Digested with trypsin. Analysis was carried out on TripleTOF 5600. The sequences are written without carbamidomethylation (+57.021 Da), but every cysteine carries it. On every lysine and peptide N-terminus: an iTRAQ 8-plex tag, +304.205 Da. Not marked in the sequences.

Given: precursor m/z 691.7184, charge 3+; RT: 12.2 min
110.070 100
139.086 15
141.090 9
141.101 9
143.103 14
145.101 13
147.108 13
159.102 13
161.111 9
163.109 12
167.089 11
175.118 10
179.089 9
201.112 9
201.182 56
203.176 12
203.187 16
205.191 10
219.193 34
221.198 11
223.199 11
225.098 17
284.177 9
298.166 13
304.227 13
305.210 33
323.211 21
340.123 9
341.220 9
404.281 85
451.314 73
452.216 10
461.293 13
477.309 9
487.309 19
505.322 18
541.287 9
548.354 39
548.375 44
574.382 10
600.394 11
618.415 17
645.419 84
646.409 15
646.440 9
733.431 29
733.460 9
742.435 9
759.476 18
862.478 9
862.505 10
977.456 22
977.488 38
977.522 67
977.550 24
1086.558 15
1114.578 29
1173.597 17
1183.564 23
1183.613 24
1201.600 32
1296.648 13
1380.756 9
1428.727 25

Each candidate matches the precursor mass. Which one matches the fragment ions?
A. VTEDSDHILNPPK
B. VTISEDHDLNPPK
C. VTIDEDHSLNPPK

VTIDEDHSLNPPK, option C. b and y ions matched to peaks: 9 for A, 11 for B and 14 for C.

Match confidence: 99%
Peak annotations:
  110.070 immonium H
  225.098 internal-HS
  323.211 y3++
  340.123 internal-DHS
  404.281 b1
  451.314 y1
  487.309 b2-H2O
  505.322 b2
  548.375 y2
  600.394 b3-H2O
  618.415 b3
  645.419 y3
  733.431 b4
  742.435 y4-NH3
  759.476 y4
  862.478 b5
  977.522 b6
  1114.578 b7
  1183.613 b8-H2O
  1201.600 b8
  1428.727 b10